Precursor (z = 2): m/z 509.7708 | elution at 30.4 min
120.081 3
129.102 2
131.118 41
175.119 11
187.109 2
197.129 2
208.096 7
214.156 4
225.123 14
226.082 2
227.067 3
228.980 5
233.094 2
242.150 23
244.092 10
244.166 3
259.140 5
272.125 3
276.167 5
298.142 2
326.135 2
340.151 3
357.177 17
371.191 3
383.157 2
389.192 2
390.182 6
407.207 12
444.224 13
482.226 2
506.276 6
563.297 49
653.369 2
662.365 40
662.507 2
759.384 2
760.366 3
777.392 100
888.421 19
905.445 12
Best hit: LQDVGVMTR (0.99)
Calculated monoisotopic mass: 1017.5277 Da | Error: -0.7 ppm | Neutral mass: 1017.527 Da
Ion assignments:
- y1 +R, 175.12
- y2 +T, 276.17
- y3 +M, 407.21
- y4 +V, 506.28
- y5 +G, 563.30
- y6 +V, 662.37
- y7 +D, 777.39
- y8 +Q, 905.45
- b2 +LQ, 242.15
- b3 +D, 357.18
- y2-NH3, 259.14
- y3-H2O, 389.19
- y3-NH3, 390.18
- y7-H2O, 759.38
- y7-NH3, 760.37
- y8-NH3, 888.42
- y8-H2O^2, 444.22
- b2-NH3, 225.12
- b3-NH3, 340.15
- a2, 214.16
- internal MT, 233.09
- internal QD, 244.09
- internal DVG, 272.13
- internal DVGV, 371.19

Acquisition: Sample conditions: organism: Metallosphaera javensis; material: whole cells; treatment: none (host monoculture). The digestion used trypsin. Fragment spectra were generated by HCD and measured on Orbitrap Exploris 480.